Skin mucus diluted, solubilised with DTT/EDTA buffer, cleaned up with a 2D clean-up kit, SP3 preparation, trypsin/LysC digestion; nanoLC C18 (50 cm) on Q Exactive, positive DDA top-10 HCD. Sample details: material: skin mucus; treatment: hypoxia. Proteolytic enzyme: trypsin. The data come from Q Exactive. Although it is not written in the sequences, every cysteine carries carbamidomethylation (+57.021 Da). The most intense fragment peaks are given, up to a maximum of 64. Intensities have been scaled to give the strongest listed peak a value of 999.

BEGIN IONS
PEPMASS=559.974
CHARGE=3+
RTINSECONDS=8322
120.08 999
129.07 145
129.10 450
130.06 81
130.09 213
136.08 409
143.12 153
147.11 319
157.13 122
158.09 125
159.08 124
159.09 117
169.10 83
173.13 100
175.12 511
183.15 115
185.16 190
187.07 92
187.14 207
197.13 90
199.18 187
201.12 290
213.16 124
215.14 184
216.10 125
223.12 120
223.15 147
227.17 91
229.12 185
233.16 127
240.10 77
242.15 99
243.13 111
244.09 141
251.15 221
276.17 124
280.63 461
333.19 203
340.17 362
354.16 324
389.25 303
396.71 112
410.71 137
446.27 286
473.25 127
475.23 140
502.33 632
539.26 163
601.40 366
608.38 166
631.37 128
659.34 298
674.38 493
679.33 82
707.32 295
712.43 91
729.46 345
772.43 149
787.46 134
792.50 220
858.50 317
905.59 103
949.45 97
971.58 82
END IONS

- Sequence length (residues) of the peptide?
  14 residues in total.

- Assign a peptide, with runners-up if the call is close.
  HLGHDFLEQVILTR
Reliability: 0.99

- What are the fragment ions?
  120.08  imm(F)
158.09  y_1-NH3
175.12  y_1
185.16  int VI-CO
187.14  int LT-CO
197.13  int LT-H2O
199.18  int IL-CO
213.16  int VI
215.14  int LT
223.12  b_4++
223.15  a_2
227.17  int IL
243.13  int LE
251.15  b_2
276.17  y_2
280.63  b_5++
354.16  b_6++
389.25  y_3
410.71  b_7++
475.23  b_8++
502.33  y_4
539.26  b_9++
601.40  y_5
679.33  a_6
707.32  b_6
712.43  y_6-NH3
729.46  y_6
858.50  y_7
949.45  b_8
971.58  y_8

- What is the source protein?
  5',3'-nucleotidase, mitochondrial (NT5M, A0A671YBN6), residues 153 to 166.

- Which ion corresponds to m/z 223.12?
  The m/z 223.12 peak is b_4++, meaning the first 4 residues (HLGH), charge 2+.